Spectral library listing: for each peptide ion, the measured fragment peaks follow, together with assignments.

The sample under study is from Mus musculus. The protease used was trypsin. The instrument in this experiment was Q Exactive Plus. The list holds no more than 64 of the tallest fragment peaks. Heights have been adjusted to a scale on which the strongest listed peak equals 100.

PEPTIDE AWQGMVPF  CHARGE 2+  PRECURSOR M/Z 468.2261
66.0947 9
70.0656 100 = immonium P
72.0812 16 = immonium V
84.0447 4 = immonium Q-NH3
86.0967 10
97.0648 4
99.0442 2
99.0553 6
101.0602 1
101.0712 8 = immonium Q
104.0531 4 = immonium M
109.0644 3
110.0711 2
113.0598 1
120.0809 9 = immonium F
123.0804 2
129.1017 1
132.0806 4
139.0748 1
159.0912 8 = immonium W
166.0855 3 = y1
186.0867 6 = internal QG
187.0860 11
189.0681 1 = internal GM
197.1279 2 = internal VP
203.1139 4
215.1266 2
230.1277 6 = a2
258.1232 10 = b2
263.1382 91 = y2
288.1363 4 = internal GMV
289.1315 1
296.1387 3
300.1002 3
312.1700 1
315.1445 5 = internal WQ
317.1267 12 = internal QGM
359.1732 2
362.2069 1 = y3
371.1740 3
372.1668 1 = internal WQG
386.1828 1 = b3
388.1622 1
388.2079 1
398.1817 1
399.1691 5
416.1974 1 = internal QGMV
424.1960 3
443.2023 8 = b4
470.2033 1
481.2186 3
497.2444 2
498.2428 5
546.2491 2 = a5
557.2143 1 = b5-NH3
574.2383 3 = b5
Reliability: near certain, 98%

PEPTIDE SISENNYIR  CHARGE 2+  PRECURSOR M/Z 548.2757
84.0450 7 = immonium E-H2O
84.0812 52
86.0968 66 = immonium L/I
87.0556 6 = immonium N
101.0710 5
102.0550 5 = immonium E
110.0715 11
120.0808 7
128.1068 4
129.1021 45
130.0860 7
136.0755 11 = immonium Y
147.1125 14
157.1335 6
158.0923 6 = y1-NH3
159.0768 2
171.1122 2
172.0711 15
173.1282 100 = a2
175.1187 21 = y1
180.1013 6
183.1491 6
185.1641 7
186.0868 6
187.1439 7
189.0864 5 = internal SE-CO
197.1282 2
201.1229 18 = b2
204.1332 4
213.1592 4
215.1383 4
217.0817 5 = internal SE
223.1543 2
226.1175 7
271.1395 12
271.1752 2 = y2-NH3
284.1727 6
288.2032 4 = y2
303.2007 3
304.1604 9
310.1757 7
319.1964 2
339.2004 2
384.2226 4
451.2625 2 = y3
499.2617 4
516.2701 2
565.3092 6 = y4
609.3176 4
612.3456 7
637.3275 2
662.3245 3 = y5-NH3
679.3489 16 = y5
711.4157 8
727.3870 3
798.4230 5
808.3956 8 = y6
824.4935 5
835.4114 2
867.4202 11
878.3979 3 = y7-NH3
895.4239 64 = y7
966.4850 9
967.4723 5
Reliability: near certain, 99%

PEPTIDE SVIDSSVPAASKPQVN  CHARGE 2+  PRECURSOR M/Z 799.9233
129.1016 16
136.0754 3
159.1124 23 = a2
169.0966 11 = b2-H2O
169.1336 3
175.1187 9
185.0920 3
187.1072 23 = b2
203.0654 3 = internal DS
216.1331 8 = internal SK
226.1172 14 = internal PQ
229.1175 13 = internal ID
240.1333 11 = internal PAA
254.0767 3
256.1288 10
272.0885 7
287.1694 3 = internal ASK
298.1391 5 = internal IDS-H2O
300.1924 7 = b3
309.1541 8
316.1491 9 = internal IDS
325.1518 3
325.1868 11 = internal PQV
327.1661 19 = internal PAAS
337.1861 8
343.1574 3 = y3-NH3
353.1443 3
355.1969 9 = internal SVPA
357.1403 8
367.1579 3
369.2129 3
371.1560 11
385.1719 4
397.2073 10 = b4-H2O
415.2175 13 = b4
424.2204 4
437.2497 4
440.1676 3
440.2204 3 = y4-NH3
455.2601 48 = internal PAASK
456.2542 13 = y9²⁺
457.2384 48 = y4
468.2833 4
484.2395 9 = b5-H2O
502.2482 8 = b5
535.2499 4
539.2440 5
553.2600 18
554.3314 3
571.2711 10 = b6-H2O
585.3333 10 = y5
611.8286 3 = b13-NH3²⁺
670.3342 7 = b7-H2O
672.3706 4 = y6
680.3685 4
743.4077 8 = y7
751.4464 3
779.4376 28
848.3840 9
894.4624 14 = y9-NH3
911.4926 100 = y9
961.4703 3
1010.5621 4 = y10
1097.6042 4 = y11
Reliability: near certain, 99%